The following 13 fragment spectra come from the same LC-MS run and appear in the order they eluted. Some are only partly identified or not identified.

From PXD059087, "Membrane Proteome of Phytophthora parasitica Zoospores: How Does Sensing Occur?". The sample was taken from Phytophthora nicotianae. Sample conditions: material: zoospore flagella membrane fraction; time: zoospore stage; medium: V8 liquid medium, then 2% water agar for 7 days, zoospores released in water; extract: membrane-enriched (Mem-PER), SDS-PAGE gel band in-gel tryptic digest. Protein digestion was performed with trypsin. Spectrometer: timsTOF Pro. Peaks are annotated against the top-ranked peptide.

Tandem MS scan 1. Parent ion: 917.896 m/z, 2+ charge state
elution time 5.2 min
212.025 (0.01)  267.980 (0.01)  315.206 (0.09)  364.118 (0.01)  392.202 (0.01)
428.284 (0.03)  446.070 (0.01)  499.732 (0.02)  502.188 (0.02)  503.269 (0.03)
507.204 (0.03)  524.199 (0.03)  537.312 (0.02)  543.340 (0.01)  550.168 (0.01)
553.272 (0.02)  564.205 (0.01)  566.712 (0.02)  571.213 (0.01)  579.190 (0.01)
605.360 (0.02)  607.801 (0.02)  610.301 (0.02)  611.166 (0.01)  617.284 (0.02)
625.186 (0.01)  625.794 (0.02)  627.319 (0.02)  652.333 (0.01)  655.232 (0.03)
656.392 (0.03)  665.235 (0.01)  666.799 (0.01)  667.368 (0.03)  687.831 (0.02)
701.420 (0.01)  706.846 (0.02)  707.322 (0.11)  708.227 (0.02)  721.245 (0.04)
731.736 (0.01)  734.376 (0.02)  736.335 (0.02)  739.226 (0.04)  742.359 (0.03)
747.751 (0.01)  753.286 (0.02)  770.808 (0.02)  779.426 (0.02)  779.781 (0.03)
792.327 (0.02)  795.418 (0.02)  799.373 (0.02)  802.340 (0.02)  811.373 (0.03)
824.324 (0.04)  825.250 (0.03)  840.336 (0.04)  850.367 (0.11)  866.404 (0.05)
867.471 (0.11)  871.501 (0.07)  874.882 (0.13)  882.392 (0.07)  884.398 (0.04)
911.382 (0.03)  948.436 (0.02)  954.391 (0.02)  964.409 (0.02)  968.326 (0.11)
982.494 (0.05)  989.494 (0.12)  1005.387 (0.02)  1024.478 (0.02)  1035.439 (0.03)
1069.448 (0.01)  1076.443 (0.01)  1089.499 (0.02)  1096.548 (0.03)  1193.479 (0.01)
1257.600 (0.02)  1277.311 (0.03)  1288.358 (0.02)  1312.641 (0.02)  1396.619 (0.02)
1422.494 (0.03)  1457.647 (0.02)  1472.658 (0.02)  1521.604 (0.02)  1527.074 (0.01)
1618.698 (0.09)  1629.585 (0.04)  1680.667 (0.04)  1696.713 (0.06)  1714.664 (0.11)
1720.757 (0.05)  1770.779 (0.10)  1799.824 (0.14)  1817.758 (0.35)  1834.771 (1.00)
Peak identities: y3 at 315.206, b3 at 364.118, y4 at 428.284, b5 at 625.186, y13++ at 736.335, b6 at 739.226, y8 at 867.471, b8 at 968.326, y9 at 982.494, y10 at 1096.548, y14 at 1618.698, precursor at 1834.771
Candidate: DTM[Oxidation]C[Carbamidomethyl]TNNDPNNNLPAK
Match probability: 55%
Alternatives: something else, probability 45%
Neutral mass: 1833.777 Da

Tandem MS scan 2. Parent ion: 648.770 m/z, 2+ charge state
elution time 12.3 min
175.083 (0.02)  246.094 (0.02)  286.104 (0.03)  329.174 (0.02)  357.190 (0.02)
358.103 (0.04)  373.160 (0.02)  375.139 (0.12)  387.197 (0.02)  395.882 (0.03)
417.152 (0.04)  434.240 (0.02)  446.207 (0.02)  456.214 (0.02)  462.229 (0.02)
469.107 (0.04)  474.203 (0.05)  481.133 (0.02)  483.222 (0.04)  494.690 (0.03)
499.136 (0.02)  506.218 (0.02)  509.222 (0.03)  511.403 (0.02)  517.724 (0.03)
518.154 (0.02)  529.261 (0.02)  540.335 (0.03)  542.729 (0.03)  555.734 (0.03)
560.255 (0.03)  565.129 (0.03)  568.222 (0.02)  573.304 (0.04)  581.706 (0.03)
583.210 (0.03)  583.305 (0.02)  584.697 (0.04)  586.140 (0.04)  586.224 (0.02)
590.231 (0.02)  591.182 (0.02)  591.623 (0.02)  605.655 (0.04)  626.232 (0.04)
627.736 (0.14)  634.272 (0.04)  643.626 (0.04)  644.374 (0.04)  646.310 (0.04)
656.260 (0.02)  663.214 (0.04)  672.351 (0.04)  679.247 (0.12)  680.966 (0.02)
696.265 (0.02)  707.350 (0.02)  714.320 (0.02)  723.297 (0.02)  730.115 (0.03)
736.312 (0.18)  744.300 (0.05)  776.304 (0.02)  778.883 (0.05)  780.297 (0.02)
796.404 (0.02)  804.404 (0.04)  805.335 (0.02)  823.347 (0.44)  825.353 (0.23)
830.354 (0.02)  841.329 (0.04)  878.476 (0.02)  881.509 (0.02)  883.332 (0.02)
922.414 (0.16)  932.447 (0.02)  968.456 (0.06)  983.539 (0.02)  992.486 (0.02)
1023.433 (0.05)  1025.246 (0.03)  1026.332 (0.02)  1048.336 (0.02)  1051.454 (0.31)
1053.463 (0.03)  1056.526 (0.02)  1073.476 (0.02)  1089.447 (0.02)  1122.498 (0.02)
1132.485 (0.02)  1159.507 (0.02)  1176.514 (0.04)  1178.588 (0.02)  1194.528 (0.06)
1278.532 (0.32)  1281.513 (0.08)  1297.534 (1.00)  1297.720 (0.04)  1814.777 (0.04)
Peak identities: b2 at 246.094, b3 at 375.139, a4 at 446.207, y3 at 462.229, b4 at 474.203, y9-NH3++ at 517.724, y6 at 736.312, y7-H2O at 805.335, y7 at 823.347, y8 at 922.414, y9 at 1051.454, y10 at 1122.498
Candidate: C[Propionamide]AEVSGC[Carbamidomethyl]GEWK
Match probability: 90%
Elemental formula: C53H81N15O19S2
Explained intensity: 25%
Neutral mass: 1295.525 Da

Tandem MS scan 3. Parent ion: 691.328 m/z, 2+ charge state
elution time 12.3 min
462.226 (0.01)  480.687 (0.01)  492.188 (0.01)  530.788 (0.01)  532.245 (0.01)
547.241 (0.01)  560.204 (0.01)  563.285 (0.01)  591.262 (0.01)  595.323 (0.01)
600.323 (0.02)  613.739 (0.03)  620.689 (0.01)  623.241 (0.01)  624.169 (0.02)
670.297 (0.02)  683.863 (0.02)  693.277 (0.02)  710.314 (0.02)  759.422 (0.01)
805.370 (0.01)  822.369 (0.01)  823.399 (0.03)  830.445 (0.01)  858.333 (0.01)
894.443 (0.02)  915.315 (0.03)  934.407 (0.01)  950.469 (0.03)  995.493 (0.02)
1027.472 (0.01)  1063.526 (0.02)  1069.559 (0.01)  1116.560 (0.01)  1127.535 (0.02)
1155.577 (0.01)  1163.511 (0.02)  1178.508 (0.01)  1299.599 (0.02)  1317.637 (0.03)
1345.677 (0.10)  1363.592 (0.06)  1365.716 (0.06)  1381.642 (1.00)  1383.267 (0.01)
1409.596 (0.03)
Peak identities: y7 at 563.285, y8-NH3 at 693.277, y8 at 710.314, y9 at 823.399, y10-CH4SO at 830.445, y10 at 894.443, y11 at 995.493, b13 at 1178.508
Candidate: PGTMTALM[Oxidation]GSSGAGK
Match probability: 85%
Alternatives: something else, probability 15%
Elemental formula: C55H96N16O21S2
Explained intensity: 8%
Neutral mass: 1380.641 Da

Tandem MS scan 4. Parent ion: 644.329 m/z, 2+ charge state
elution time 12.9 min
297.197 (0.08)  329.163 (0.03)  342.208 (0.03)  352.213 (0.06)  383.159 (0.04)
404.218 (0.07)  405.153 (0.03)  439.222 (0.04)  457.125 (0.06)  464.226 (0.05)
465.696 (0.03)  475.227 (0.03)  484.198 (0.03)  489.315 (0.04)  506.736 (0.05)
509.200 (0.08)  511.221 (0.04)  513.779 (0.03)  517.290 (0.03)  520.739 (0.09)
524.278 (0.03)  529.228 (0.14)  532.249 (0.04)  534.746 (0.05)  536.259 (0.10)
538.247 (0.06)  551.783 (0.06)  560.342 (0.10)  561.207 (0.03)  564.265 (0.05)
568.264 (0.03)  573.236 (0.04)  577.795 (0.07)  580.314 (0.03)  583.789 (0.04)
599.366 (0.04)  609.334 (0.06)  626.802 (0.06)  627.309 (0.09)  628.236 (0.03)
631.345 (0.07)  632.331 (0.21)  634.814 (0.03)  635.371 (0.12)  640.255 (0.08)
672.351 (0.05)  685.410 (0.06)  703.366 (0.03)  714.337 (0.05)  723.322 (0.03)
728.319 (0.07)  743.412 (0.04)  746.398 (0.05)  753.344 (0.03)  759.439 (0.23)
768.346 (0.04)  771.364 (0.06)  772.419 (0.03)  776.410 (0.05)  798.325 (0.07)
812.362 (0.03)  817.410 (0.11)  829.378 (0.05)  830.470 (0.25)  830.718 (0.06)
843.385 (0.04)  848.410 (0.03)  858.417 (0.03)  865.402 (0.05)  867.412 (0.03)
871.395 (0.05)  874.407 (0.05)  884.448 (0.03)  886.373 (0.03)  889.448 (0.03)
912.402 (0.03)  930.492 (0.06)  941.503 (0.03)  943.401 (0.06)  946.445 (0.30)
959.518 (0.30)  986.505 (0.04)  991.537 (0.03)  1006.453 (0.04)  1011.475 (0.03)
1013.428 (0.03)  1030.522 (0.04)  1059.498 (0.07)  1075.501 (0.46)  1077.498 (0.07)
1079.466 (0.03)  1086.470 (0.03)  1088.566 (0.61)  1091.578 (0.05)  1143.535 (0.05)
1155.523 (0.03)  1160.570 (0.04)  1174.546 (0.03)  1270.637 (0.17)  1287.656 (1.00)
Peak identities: b3 at 342.208, y3 at 404.218, y4 at 517.290, y9++ at 538.247, b5-NH3 at 568.264, y5 at 632.331, y6 at 703.366, b7-H2O at 753.344, b7 at 771.364, y7 at 817.410, b8-NH3 at 867.412, b8 at 884.448, y8 at 946.445, y9 at 1075.501, y10 at 1174.546, precursor at 1287.656
Candidate: LVQ[Deamidated]ENADLEQK
Match probability: 99%
Elemental formula: C54H90N14O22
Explained intensity: 31%
Neutral mass: 1286.643 Da

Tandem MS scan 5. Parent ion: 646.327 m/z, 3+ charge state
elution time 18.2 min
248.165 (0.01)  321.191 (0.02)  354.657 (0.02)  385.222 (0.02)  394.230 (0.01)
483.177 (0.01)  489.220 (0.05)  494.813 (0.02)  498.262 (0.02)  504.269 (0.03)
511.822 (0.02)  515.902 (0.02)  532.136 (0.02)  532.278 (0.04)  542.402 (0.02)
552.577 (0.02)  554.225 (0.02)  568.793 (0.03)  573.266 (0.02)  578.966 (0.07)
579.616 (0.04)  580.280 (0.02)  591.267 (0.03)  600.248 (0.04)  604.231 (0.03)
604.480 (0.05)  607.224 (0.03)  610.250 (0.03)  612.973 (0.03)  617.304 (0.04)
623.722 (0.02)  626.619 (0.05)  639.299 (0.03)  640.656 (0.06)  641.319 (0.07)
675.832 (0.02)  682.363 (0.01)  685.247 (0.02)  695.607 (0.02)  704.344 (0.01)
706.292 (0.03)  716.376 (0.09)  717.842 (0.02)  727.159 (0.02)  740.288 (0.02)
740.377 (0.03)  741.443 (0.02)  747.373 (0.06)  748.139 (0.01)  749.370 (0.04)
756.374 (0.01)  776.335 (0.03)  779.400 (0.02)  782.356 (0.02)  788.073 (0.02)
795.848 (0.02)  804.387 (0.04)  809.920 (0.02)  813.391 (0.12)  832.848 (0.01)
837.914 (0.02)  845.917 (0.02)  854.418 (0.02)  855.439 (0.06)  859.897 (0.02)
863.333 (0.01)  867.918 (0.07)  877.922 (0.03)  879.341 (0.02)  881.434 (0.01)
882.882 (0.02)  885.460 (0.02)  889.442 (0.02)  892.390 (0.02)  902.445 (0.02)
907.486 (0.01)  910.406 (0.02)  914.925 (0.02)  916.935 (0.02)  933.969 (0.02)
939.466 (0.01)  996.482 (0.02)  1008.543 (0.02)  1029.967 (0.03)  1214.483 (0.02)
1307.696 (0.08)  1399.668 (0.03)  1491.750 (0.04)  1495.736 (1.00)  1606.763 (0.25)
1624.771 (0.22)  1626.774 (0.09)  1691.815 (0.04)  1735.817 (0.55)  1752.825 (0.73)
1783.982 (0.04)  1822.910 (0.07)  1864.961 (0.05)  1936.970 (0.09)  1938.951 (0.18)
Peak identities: -
Candidate: unassigned
Neutral mass: 1935.959 Da

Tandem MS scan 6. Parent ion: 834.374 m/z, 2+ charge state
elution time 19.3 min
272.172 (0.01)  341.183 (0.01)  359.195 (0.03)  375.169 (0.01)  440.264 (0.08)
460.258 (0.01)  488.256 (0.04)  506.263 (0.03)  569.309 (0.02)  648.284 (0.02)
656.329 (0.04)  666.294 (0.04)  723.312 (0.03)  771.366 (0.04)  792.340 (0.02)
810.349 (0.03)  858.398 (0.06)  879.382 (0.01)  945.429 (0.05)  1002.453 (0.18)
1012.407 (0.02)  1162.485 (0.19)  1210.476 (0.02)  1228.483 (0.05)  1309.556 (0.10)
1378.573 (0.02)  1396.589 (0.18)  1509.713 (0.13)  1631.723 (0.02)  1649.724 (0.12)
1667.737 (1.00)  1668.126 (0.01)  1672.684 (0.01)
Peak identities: y2 at 272.172, b4-H2O at 341.183, b4 at 359.195, y4 at 440.264, b5-H2O at 488.256, b5 at 506.263, y5 at 569.309, b6-H2O at 648.284, b6 at 666.294, b7 at 723.312, y7 at 771.366, b8-H2O at 792.340, b8 at 810.349, y8 at 858.398, y9 at 945.429, y10 at 1002.453, b10 at 1012.407, y11 at 1162.485, b12-H2O at 1210.476, b12 at 1228.483, y12 at 1309.556, b14-H2O at 1378.573, precursor at 1667.737
Candidate: SALSFC[Carbamidomethyl]GSSDSEPAPR
Match probability: 99%
Elemental formula: C68H106N20O27S
Explained intensity: 79%
Neutral mass: 1666.733 Da

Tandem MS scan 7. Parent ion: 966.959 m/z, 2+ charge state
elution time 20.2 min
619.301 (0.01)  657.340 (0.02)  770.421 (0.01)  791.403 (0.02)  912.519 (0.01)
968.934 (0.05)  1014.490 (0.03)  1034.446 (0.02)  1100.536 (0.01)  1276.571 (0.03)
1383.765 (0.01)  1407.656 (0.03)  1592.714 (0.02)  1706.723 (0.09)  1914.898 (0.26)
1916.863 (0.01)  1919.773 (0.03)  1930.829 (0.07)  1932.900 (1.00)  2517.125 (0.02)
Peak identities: b6 at 657.340, b7 at 770.421, b9 at 1014.490, y10 at 1034.446, y12 at 1276.571, y15 at 1592.714, y16 at 1706.723, precursor at 1932.900
Candidate: IINC[Carbamidomethyl]GVLEDQSGAADKNE
Match probability: 90%
Elemental formula: C78H129N23O32S
Explained intensity: 70%
Neutral mass: 1931.903 Da

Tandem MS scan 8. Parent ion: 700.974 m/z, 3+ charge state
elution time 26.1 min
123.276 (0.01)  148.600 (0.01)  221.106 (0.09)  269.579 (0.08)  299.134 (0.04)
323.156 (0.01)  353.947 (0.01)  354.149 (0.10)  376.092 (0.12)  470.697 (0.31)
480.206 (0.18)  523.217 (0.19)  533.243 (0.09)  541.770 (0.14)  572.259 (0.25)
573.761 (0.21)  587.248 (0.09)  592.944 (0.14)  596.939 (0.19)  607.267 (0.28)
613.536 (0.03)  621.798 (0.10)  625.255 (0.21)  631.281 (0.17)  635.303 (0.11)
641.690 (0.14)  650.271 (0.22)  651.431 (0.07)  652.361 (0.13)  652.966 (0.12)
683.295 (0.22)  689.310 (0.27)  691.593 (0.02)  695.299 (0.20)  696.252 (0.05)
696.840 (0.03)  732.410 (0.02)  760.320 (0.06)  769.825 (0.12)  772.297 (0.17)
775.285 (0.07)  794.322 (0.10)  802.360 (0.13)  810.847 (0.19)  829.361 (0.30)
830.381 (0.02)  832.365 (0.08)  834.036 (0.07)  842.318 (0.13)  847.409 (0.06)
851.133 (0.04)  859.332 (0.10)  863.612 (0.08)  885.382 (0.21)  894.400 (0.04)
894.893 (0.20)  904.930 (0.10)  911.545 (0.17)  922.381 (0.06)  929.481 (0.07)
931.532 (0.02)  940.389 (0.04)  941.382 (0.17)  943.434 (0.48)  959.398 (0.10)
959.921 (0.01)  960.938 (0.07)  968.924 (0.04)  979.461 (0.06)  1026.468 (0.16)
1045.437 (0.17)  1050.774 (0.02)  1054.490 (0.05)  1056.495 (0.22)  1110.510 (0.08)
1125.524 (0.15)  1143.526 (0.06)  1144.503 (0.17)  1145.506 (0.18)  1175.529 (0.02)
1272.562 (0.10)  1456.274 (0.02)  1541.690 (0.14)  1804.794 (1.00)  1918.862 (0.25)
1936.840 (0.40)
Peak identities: internal NPS at 299.134, b9-H2O++ at 470.697, b10++ at 523.217, y10++ at 572.259, y11++ at 621.798, b6 at 625.255, precursor-NH3+++ at 695.299, b7 at 772.297, b15++ at 810.847, y7 at 829.361, b8 at 859.332, b17-NH3++ at 894.400, b9-H2O at 940.389, b18-H2O++ at 959.398, b18-NH3++ at 959.921, b10 at 1045.437, y9 at 1056.495, y10-H2O at 1125.524, y10 at 1143.526, b12 at 1272.562, b17 at 1804.794
Candidate: EHSGDVM[Oxidation]SVSINPHNPSMF
Match probability: 80%
Alternatives: something else, probability 20%
Neutral mass: 2099.900 Da

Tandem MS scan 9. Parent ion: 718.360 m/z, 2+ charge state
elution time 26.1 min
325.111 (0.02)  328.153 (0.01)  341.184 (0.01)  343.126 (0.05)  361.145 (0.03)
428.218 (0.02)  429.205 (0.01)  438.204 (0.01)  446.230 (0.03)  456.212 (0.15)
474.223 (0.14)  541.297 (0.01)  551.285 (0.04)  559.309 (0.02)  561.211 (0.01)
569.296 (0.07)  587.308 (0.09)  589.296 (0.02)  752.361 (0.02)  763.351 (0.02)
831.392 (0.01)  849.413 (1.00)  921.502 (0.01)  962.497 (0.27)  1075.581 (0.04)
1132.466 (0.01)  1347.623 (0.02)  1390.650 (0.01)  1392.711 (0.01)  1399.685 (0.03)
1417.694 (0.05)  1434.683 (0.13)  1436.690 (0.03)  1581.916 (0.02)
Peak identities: internal ETP at 328.153, b4-H2O at 343.126, b5-H2O at 456.212, b5 at 474.223, a6 at 559.309, b6-H2O at 569.296, b6 at 587.308, y5 at 589.296, y6 at 752.361, y7 at 849.413, y8 at 962.497, y9 at 1075.581
Candidate: DGSTIIPYETPSR
Match probability: 90%
Elemental formula: C62H98N16O23
Explained intensity: 77%
Neutral mass: 1434.705 Da

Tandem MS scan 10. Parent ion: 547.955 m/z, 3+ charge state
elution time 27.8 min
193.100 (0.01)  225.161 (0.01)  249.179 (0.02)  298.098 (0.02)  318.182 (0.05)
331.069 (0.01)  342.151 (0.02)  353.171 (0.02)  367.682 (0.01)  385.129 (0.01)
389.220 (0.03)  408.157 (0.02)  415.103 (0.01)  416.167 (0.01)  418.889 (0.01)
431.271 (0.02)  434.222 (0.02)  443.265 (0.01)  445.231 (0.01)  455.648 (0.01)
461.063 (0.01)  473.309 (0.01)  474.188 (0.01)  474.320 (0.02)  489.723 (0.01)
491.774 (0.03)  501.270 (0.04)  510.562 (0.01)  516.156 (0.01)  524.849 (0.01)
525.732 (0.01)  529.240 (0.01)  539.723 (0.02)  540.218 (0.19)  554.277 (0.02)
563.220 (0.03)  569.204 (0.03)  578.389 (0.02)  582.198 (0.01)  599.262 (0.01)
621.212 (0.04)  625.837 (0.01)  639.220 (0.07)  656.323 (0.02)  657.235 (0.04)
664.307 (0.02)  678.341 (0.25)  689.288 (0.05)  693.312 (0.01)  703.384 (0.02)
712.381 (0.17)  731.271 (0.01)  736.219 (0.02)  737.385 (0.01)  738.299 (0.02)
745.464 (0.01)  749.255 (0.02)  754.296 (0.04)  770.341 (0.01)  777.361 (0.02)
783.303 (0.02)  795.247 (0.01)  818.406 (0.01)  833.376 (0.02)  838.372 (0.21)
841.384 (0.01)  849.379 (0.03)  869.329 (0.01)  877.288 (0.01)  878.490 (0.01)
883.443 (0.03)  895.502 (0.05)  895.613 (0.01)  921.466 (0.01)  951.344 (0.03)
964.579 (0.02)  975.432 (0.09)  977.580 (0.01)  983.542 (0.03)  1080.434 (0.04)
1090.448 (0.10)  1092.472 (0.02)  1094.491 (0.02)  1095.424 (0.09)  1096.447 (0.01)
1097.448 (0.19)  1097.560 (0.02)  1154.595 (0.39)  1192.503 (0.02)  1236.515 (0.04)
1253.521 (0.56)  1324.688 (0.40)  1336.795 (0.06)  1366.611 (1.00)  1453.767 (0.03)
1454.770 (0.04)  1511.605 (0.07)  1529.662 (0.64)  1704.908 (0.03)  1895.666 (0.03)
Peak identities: b3 at 318.182, b4 at 389.220, y5 at 473.309, y10++ at 491.774, y15-H2O++ at 703.384, y15++ at 712.381, y9 at 895.502, y11 at 1097.560, y14 at 1324.688
Candidate: AFVAVGDSN[Deamidated]GHIGLGVK
Match probability: 65%
Alternatives: something else, probability 35%
Neutral mass: 1640.843 Da

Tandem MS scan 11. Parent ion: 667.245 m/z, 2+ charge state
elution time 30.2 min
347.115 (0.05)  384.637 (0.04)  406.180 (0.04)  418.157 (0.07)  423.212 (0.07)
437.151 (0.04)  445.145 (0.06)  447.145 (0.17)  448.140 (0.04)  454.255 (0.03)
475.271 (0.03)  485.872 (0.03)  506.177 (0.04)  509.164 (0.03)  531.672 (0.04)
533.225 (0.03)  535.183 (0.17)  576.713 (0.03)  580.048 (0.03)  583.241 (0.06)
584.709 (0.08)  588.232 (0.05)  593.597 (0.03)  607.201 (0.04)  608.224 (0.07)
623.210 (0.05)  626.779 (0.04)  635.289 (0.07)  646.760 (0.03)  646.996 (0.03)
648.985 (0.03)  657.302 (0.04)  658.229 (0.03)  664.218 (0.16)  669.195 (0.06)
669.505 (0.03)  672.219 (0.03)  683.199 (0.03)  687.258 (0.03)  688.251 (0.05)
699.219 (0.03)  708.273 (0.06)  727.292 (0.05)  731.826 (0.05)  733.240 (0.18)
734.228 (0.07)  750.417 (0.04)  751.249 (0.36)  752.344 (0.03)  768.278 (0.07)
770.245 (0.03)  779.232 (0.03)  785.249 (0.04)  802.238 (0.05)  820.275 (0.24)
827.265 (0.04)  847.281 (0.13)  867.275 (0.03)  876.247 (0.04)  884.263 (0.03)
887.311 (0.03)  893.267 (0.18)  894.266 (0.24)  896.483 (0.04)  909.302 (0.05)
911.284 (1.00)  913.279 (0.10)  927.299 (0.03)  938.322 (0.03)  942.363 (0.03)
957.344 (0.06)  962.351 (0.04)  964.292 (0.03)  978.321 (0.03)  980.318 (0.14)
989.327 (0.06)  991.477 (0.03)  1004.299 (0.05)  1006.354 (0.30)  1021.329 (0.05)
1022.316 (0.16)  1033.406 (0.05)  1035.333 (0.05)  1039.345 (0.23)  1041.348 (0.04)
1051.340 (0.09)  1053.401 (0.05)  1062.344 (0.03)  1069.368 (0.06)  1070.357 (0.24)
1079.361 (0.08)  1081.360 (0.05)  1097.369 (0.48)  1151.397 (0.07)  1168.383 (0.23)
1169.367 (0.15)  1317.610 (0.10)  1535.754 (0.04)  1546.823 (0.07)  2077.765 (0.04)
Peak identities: internal C[Carbamidomethyl]WA at 418.157, y4 at 583.241, b5 at 607.201, precursor-H2O++ at 658.229, b6 at 664.218, b7-CH4SO at 687.258, y6 at 727.292, b7-H2O at 733.240, b7-NH3 at 734.228, b7 at 751.249, b8-CH4SO at 847.281, y7 at 887.311, b8-H2O at 893.267, b8-NH3 at 894.266, b8 at 911.284, a9 at 1069.368, b9-H2O at 1079.361, b9 at 1097.369, b10 at 1168.383
Candidate: NQGM[Oxidation]C[Carbamidomethyl]GSC[Carbamidomethyl]WAF
Match probability: 98%
Elemental formula: C54H76N16O18S3
Explained intensity: 41%
Neutral mass: 1332.475 Da

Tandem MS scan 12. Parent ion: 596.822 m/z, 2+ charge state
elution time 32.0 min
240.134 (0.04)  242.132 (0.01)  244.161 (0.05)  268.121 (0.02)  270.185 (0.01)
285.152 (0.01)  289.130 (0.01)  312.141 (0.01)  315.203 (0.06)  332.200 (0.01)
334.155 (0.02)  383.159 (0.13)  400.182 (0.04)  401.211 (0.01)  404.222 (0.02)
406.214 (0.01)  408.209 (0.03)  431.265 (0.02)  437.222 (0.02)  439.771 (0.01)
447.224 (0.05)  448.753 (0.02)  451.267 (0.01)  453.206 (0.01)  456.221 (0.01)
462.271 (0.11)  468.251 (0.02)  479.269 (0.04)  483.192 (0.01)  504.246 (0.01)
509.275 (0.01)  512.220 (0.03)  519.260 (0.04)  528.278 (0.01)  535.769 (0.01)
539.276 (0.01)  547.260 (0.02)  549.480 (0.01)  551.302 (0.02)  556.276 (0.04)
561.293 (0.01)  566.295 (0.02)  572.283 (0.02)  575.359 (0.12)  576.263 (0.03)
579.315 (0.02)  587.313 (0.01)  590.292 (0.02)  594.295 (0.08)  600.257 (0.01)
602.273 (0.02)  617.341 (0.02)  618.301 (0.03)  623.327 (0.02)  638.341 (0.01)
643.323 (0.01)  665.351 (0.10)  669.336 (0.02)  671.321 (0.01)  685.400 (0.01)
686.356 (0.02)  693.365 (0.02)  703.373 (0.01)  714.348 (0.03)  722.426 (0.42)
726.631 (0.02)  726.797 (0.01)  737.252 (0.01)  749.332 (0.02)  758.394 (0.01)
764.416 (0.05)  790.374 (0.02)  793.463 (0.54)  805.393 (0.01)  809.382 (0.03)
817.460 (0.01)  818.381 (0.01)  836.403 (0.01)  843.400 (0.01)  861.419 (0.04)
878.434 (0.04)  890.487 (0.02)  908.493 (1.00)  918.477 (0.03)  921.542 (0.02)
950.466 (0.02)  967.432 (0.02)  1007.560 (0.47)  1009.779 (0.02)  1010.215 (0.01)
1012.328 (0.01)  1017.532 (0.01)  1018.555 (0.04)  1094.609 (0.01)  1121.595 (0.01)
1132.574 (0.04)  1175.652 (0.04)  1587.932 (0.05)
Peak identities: y2 at 244.161, b3 at 285.152, y3 at 315.203, b4-NH3 at 383.159, b4 at 400.182, internal DAFI at 447.224, b5-H2O at 453.206, y4 at 462.271, internal AFIF at 479.269, y10++ at 561.293, y5 at 575.359, b7-NH3 at 714.348, y6 at 722.426, y7 at 793.463, b8-NH3 at 861.419, b8 at 878.434, y8-H2O at 890.487, y8 at 908.493, y9 at 1007.560, y10 at 1121.595
Candidate: ANVDAFIFAPK
Match probability: 99%
Elemental formula: C57H85N13O15
Explained intensity: 66%
Neutral mass: 1191.629 Da

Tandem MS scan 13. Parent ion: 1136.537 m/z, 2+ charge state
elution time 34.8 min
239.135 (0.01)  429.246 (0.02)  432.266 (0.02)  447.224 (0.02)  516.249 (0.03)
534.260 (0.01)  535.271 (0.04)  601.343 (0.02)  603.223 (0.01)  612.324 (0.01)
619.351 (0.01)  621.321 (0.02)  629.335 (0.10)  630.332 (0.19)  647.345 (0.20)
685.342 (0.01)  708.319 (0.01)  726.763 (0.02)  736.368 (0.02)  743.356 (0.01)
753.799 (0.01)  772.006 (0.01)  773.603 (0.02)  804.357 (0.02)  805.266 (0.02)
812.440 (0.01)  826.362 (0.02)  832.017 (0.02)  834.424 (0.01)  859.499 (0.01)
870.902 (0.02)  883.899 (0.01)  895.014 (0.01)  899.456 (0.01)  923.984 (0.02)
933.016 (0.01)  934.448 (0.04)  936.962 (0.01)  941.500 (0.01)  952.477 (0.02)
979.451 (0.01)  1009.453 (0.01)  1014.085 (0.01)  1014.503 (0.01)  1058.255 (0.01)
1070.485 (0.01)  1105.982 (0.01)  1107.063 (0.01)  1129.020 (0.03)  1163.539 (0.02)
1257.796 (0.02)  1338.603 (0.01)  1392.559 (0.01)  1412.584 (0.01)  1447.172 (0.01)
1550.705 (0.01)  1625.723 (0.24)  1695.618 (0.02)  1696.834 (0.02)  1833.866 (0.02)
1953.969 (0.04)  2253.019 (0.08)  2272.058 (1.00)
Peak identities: b4 at 447.224, b5-H2O at 516.249, b5 at 534.260, a6 at 619.351, y6 at 621.321, b6-H2O at 629.335, b6 at 647.345, y14-H2O++ at 804.357, y9 at 934.448, y11 at 1163.539, b11 at 1338.603, y14 at 1625.723, precursor at 2272.058
Candidate: AFVESIPFW[Dioxidation]DNPTDTSANTK
Match probability: 35%
Alternatives: something else, probability 65%
Neutral mass: 2271.059 Da